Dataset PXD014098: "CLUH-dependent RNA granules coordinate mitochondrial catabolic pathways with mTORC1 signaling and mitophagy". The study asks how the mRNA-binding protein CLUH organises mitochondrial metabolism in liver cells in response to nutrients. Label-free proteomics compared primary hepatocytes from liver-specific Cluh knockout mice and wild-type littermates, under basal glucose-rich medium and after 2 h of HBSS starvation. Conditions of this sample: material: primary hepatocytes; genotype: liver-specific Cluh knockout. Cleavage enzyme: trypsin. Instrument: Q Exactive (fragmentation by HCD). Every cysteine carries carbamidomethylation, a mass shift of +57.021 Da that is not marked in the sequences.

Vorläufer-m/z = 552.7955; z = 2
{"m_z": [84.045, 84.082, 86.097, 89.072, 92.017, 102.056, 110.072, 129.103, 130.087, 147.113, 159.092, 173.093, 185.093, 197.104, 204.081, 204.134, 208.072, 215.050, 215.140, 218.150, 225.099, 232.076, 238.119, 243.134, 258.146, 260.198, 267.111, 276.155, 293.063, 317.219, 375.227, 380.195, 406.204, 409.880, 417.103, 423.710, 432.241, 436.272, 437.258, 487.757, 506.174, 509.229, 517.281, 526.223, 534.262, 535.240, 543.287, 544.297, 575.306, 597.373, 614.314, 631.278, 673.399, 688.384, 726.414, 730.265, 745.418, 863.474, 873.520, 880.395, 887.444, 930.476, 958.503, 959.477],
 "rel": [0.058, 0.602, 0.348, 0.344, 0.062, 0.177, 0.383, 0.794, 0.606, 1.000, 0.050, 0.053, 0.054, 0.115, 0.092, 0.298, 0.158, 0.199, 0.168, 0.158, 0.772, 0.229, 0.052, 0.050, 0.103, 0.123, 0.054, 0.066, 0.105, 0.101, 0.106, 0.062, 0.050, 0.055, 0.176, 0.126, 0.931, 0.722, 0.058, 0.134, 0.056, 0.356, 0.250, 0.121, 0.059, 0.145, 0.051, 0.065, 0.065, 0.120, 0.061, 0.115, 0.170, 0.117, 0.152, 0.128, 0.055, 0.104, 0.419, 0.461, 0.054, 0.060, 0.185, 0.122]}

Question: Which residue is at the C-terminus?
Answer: Lysine (K)

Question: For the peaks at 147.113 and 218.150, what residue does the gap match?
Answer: The observed gap, 71.037, agrees with the residue mass of alanine (A), 71.037.

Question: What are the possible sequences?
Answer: ACSLVREAAK
Conf.: confident

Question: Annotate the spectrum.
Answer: y(1) at 147.113; y(2) at 218.150; y(6) at 673.399; y(8) at 873.520; y(8)^2 at 437.258; y(9)^2 at 517.281; b(2) at 232.076; b(8) at 887.444; y(1)-H2O at 129.103; y(1)-NH3 at 130.087; a(2) at 204.081; immonium E-H2O at 84.045; immonium K-NH3 at 84.082; immonium L/I at 86.097; immonium E at 102.056

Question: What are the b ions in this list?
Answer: b2 and b8.

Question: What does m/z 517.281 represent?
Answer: The peak at m/z 517.281 is the ion y(9)^2, which here means the last 9 residues (CSLVREAAK), charge 2+.